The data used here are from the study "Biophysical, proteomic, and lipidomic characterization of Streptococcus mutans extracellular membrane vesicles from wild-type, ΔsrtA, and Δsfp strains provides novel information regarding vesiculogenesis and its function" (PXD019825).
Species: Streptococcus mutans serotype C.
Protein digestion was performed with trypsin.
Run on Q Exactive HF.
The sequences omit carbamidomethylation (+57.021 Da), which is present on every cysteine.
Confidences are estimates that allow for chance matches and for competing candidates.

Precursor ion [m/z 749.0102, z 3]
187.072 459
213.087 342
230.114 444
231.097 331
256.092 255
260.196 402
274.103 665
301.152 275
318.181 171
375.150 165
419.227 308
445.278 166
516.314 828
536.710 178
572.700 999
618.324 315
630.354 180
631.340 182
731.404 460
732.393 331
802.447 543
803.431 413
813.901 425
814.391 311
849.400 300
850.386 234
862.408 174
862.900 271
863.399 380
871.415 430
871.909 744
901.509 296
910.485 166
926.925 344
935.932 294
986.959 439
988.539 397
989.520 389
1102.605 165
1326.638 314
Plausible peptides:
- SGETEDSTIADISVATNAGQIK, carrying a calcium ion in place of two protons (+37.947 Da) at an undetermined site	good
From protein: Enolase (eno, Q8DTS9)
Position in protein: 371-392
Organism: Streptococcus mutans
Measured neutral mass: 2244.009 Da
Peaks accounted for:
187.072 459 internal GE
213.087 342 internal ET-H2O
230.114 444 ?
231.097 331 internal ET
256.092 255 b3-H2O
260.196 402 y2
274.103 665 b3
301.152 275 ?
318.181 171 ?
375.150 165 b4
419.227 308 ?
445.278 166 y4
516.314 828 y5
536.710 178 ?
572.700 999 ?
618.324 315 ?
630.354 180 y6
631.340 182 ?
731.404 460 y7
732.393 331 ?
802.447 543 y8
803.431 413 ?
813.901 425 y16++
814.391 311 ?
849.400 300 ?
850.386 234 ?
862.408 174 y17-H2O++
862.900 271 y17-NH3++
863.399 380 y17-NH3++ isotope
871.415 430 y17++
871.909 744 y17++ isotope
901.509 296 y9
910.485 166 ?
926.925 344 y18-H2O++
935.932 294 y18++
986.959 439 ?
988.539 397 y10
989.520 389 ?
1102.605 165 ?
1326.638 314 ?